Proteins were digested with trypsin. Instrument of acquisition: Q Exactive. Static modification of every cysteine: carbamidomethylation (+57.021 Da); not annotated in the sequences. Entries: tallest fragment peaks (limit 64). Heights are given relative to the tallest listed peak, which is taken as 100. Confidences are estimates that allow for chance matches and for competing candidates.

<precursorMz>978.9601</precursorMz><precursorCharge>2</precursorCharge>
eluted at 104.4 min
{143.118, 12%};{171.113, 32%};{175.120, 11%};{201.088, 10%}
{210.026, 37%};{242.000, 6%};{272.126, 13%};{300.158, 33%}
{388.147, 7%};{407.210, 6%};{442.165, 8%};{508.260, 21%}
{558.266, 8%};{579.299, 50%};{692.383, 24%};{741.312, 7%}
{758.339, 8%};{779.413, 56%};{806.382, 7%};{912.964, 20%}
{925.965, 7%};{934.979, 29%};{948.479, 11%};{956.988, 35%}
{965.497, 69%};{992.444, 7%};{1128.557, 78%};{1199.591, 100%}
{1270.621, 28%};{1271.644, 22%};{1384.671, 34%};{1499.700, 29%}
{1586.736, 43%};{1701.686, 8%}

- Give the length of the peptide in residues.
  The peptide has 18 residues.

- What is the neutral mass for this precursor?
  Neutral mass = 2 × (m/z − 1.00728) = 1955.906 Da.

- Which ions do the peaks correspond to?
  175.120 y1+, 407.210 y3+, 508.260 y4+, 579.299 y5+, 692.383 y6+, 779.413 y7+, 965.497 y8+, 1128.557 y9+, 1199.591 y10+, 1270.621 y11+, 1384.671 y12+, 1499.700 y13+, 1586.736 y14+, 171.113 b2+, 300.158 b3+, 758.339 b8+, 992.444 b10+, 948.479 y8-NH3+, 741.312 b8-NH3+, 143.118 a2+, 201.088 internal-AE, 272.126 internal-AEA, 388.147 internal-ASDN

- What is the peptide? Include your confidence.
  VAEASDNAAYWSIATTMR [secure, 99%]